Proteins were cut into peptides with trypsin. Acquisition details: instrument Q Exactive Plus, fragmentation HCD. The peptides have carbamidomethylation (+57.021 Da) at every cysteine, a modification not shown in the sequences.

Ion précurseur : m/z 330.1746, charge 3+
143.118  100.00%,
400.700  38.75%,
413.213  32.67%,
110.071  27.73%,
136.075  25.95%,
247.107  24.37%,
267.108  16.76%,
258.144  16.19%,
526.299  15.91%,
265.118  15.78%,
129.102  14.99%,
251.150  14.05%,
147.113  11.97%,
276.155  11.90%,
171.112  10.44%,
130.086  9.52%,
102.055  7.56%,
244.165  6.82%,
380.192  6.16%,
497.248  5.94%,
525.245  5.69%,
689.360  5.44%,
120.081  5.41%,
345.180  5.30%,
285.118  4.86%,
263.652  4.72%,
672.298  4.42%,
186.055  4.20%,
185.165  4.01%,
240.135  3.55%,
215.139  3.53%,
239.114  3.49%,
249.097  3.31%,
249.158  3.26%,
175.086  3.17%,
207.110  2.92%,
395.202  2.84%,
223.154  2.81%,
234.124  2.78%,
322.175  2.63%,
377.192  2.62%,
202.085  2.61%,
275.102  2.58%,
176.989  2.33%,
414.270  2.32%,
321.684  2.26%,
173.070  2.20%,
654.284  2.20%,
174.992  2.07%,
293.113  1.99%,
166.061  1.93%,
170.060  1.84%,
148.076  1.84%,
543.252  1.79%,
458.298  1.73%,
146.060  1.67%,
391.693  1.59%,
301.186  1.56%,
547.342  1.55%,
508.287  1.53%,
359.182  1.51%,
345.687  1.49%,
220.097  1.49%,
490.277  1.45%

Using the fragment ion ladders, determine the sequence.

Precursor m/z 330.1746, charge 3+, neutral mass 987.502 Da.

The y ladder begins at 19.018 (water plus a proton) and is read from the C-terminus:
y1 147.113: +128.095 = K
y2 276.155: +129.042 = E
y3 413.213: +137.058 = H
y4 526.299: +113.086 = L/I
y5 689.360: +163.061 = Y
Interval from the last y ion to the full peptide (MH+): 299.15 = a gap, perhaps L/I + W

Result: <299.15>YLHEK, incomplete where a mass is shown. Each L may be isoleucine.

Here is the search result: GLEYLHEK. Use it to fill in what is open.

The gap of 299.15 is GLE, calculated 299.148.
Calculated mass 987.503 Da; observed 987.502 Da.

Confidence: 0.99
Assigned peaks: 143.118 [a(2)], 400.700 [y(6)-H2O^2], 413.213 [y(3)], 110.071 [imm H], 136.075 [imm Y], 267.108 [int(HE)], 258.144 [y(2)-H2O], 526.299 [y(4)], 265.118 [int(EY-CO)], 129.102 [y(1)-H2O], 251.150 [int(LH)], 147.113 [y(1)], 276.155 [y(2)], 171.112 [b(2)], 130.086 [y(1)-NH3], 102.055 [imm E], 380.192 [int(LHE)], 689.360 [y(5)], 345.180 [y(5)^2], 263.652 [y(4)^2], 239.114 [int(HE-CO)], 249.097 [int(HE-H2O)], 207.110 [y(3)^2], 395.202 [y(3)-H2O], 223.154 [int(LH-CO)], 275.102 [int(EY-H2O)], 293.113 [int(EY)], 543.252 [int(EYLH)], 508.287 [y(4)-H2O]